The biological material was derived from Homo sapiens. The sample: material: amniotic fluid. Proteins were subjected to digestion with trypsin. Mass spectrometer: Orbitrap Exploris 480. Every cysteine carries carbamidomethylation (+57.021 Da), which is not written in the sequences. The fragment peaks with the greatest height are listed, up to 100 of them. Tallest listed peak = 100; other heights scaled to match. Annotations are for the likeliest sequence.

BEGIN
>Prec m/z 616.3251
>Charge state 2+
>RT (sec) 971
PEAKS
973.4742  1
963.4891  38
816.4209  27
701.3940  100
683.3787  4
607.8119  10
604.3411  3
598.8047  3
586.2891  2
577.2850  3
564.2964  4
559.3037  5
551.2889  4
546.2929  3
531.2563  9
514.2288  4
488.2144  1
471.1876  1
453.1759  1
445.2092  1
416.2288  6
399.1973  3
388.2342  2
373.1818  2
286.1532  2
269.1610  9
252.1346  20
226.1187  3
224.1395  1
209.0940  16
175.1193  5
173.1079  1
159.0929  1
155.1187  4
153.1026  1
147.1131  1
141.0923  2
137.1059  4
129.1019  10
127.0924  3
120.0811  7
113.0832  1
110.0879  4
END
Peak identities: y1 (175.12) | y5 (604.34) | y6 (701.39) | y7 (816.42) | y8 (963.49) | y9²⁺ (546.29) | b2 (269.16) | b3 (416.23) | b4 (531.26) | y2-NH3 (286.15) | y6-H2O (683.38) | b2-NH3 (252.13) | b4-NH3 (514.23) | a3 (388.23) | precursor-NH3²⁺ (607.81) | imm F (120.08)
Hits: {"(+26)-NKFDPSLTQR": "probable"}
Calculated mass: 1230.6357 Da
Precursor error: -0.0 ppm
Explained intensity: 75%
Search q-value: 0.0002
Source protein: Alpha-2-antiplasmin (SERPINF2, P08697)
Residues: 243-252
Organism: Homo sapiens
Neutral mass: 1230.636 Da
Order taken from the database: S6-Q9